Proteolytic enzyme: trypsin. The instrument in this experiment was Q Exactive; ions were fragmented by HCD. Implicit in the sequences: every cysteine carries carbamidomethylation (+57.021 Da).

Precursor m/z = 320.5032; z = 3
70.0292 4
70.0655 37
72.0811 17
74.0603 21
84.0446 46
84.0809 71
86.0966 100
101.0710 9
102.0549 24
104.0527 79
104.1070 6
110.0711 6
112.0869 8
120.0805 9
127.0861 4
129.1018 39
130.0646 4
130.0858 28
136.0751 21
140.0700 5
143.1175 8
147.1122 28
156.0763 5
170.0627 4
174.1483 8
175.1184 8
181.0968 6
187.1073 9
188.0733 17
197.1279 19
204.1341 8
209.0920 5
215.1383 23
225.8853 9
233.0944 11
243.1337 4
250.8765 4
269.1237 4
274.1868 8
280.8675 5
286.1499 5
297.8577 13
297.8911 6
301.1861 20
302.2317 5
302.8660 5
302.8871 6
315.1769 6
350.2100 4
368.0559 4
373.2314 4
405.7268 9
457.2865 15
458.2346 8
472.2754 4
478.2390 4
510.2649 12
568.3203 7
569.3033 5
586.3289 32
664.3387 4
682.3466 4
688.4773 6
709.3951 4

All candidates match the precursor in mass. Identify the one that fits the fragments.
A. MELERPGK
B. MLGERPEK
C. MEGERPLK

The answer is MELERPGK, option A.

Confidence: 99%
Fragment ions: 70.07 imm P; 74.06 y(1)(2+); 84.04 imm E-H2O; 84.08 imm K-NH3; 86.10 imm L/I; 102.05 imm E; 104.05 imm M; 112.09 imm R-NH3; 129.10 y(1)-H2O; 130.09 y(1)-NH3; 147.11 y(1); 187.11 y(2)-NH3; 204.13 y(2); 215.14 int(EL-CO); 233.09 a(2); 243.13 int(EL); 286.15 int(ER); 301.19 y(3); 350.21 y(6)(2+); 405.73 y(7)-H2O(2+); 457.29 y(4); 568.32 y(5)-H2O; 569.30 y(5)-NH3; 586.33 y(5)